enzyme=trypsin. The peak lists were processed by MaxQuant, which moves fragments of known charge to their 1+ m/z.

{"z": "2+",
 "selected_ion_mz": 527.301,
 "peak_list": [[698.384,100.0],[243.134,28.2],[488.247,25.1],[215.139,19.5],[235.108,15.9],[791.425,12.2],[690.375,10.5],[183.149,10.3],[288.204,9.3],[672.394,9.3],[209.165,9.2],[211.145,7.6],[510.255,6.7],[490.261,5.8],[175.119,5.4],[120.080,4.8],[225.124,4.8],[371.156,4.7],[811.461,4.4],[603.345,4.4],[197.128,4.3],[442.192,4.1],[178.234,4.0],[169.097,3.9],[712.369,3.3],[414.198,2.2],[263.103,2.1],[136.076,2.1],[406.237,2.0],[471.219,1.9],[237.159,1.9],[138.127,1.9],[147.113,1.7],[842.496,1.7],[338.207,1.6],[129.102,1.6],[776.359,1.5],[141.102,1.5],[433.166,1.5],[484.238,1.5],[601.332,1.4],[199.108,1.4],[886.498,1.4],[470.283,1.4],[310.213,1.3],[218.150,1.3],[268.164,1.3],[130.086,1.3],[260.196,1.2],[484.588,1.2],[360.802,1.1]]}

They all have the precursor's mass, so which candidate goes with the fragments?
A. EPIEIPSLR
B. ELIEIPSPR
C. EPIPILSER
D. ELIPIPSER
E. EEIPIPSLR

D, sequence ELIPIPSER.

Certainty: 98%
Fragment ions: y1 (175.119) | internal IP-CO (183.149) | internal IP (211.145) | a2 (215.139) | b2-H2O (225.124) | b2 (243.134) | b3-H2O (338.207) | y7²⁺ (406.237) | y4-NH3 (471.219) | y4 (488.247) | y5 (601.332) | y6 (698.384) | y7 (811.461)